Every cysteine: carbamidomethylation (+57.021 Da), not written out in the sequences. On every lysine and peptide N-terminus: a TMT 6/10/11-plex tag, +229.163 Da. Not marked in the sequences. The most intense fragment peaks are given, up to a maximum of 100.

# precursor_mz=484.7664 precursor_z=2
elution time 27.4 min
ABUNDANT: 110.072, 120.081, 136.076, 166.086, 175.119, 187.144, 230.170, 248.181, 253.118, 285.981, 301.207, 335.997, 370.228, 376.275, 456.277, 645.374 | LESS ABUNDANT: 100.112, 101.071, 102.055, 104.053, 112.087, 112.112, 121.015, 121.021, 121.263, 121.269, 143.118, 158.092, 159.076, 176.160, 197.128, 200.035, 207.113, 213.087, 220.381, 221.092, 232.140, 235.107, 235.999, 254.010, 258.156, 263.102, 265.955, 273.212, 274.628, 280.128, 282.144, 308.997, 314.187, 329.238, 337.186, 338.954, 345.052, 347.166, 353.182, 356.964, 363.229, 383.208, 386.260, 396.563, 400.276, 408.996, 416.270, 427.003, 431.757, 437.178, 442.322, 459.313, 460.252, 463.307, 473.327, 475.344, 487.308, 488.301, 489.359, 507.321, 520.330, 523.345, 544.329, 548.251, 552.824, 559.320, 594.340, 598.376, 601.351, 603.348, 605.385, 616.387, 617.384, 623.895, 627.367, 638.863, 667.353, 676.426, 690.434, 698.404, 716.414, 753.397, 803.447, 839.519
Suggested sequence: AVSGTASF
Est. probability: 99%
PTMs: only the fixed ones; Chemical formula: C40[13C]4H70N9[15N]O14; Precursor error: +0.5 ppm; Explained intensity: 29%; Neutral mass: 967.518 Da; Cleavage: one end was not made by the enzyme; Order not fixed by the main ion series: none
Matched peaks: {"y1": 166.086, "y2": 253.118, "b1": 301.207, "b2": 400.276, "b3": 487.308, "b4": 544.329, "b5": 645.374, "b6": 716.414, "b7": 803.447, "y2-H2O": 235.107, "b5-H2O": 627.367, "b6-H2O": 698.404, "a1": 273.212, "a3": 459.313, "a5": 617.384, "imm(F)": 120.081, "cleaved tag": 230.170}

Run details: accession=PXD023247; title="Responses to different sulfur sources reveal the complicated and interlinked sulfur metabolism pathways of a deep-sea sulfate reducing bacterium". Sampled organism(s): Oceanidesulfovibrio marinus. Conditions of this sample: run type: fraction series; strain: CS1; material: cells. Proteins were subjected to digestion with trypsin. How were the spectra acquired? On Q Exactive Plus, using HCD.